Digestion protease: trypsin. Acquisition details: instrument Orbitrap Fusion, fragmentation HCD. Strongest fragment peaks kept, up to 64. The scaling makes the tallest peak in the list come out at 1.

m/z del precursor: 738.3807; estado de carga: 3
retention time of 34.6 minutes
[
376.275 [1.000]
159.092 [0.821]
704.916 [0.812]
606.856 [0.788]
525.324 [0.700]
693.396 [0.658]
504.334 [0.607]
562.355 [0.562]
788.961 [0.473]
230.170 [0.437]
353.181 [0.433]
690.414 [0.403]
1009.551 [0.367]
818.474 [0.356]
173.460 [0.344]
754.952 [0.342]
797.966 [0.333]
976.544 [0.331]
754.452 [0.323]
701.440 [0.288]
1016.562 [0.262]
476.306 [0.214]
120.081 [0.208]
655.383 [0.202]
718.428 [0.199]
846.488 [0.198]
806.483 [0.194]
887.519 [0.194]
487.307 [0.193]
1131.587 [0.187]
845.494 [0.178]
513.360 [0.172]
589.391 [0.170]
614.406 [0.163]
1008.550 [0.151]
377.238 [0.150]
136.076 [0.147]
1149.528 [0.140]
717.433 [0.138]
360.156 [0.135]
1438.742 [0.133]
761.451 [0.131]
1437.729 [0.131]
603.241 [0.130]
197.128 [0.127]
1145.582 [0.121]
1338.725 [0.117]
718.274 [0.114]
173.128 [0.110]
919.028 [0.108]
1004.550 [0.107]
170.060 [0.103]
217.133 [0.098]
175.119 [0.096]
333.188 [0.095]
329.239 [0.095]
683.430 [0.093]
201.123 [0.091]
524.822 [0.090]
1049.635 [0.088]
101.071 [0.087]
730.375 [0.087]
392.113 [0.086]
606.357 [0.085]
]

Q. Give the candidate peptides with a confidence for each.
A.
1) (tmt)-GLITSWEDM(ox)EIMWK(tmt)	99%

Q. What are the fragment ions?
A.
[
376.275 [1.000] [y1]
159.092 [0.821] [imm. W]
704.916 [0.812] [?]
606.856 [0.788] [?]
525.324 [0.700] [?]
693.396 [0.658] [y3]
504.334 [0.607] [?]
562.355 [0.562] [y2]
788.961 [0.473] [?]
230.170 [0.437] [intact tag]
353.181 [0.433] [?]
690.414 [0.403] [?]
1009.551 [0.367] [?]
818.474 [0.356] [?]
173.460 [0.344] [?]
754.952 [0.342] [?]
797.966 [0.333] [?]
976.544 [0.331] [?]
754.452 [0.323] [?]
701.440 [0.288] [b5]
1016.562 [0.262] [b7]
476.306 [0.214] [?]
120.081 [0.208] [?]
655.383 [0.202] [?]
718.428 [0.199] [?]
846.488 [0.198] [?]
806.483 [0.194] [y4]
887.519 [0.194] [b6]
487.307 [0.193] [?]
1131.587 [0.187] [b8]
845.494 [0.178] [?]
513.360 [0.172] [b3]
589.391 [0.170] [?]
614.406 [0.163] [b4]
1008.550 [0.151] [?]
377.238 [0.150] [?]
136.076 [0.147] [?]
1149.528 [0.140] [?]
717.433 [0.138] [?]
360.156 [0.135] [?]
1438.742 [0.133] [?]
761.451 [0.131] [?]
1437.729 [0.131] [?]
603.241 [0.130] [?]
197.128 [0.127] [?]
1145.582 [0.121] [?]
1338.725 [0.117] [?]
718.274 [0.114] [?]
173.128 [0.110] [?]
919.028 [0.108] [?]
1004.550 [0.107] [?]
170.060 [0.103] [?]
217.133 [0.098] [?]
175.119 [0.096] [?]
333.188 [0.095] [?]
329.239 [0.095] [?]
683.430 [0.093] [b5-H2O]
201.123 [0.091] [?]
524.822 [0.090] [?]
1049.635 [0.088] [?]
101.071 [0.087] [?]
730.375 [0.087] [?]
392.113 [0.086] [int(EDM(ox))]
606.357 [0.085] [?]
]

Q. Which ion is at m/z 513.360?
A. The ion b3 gives the peak at m/z 513.360; it corresponds to the first 3 residues (GLI), charge 1+.

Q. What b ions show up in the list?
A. b3, b4, b5, b6, b7 and b8.

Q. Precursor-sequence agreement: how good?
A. We calculate m/z 738.3844, so the error is -5.0 ppm.

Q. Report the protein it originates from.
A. Actin-related protein T3 (ACTRT3, Q9BYD9), residues 73 to 86.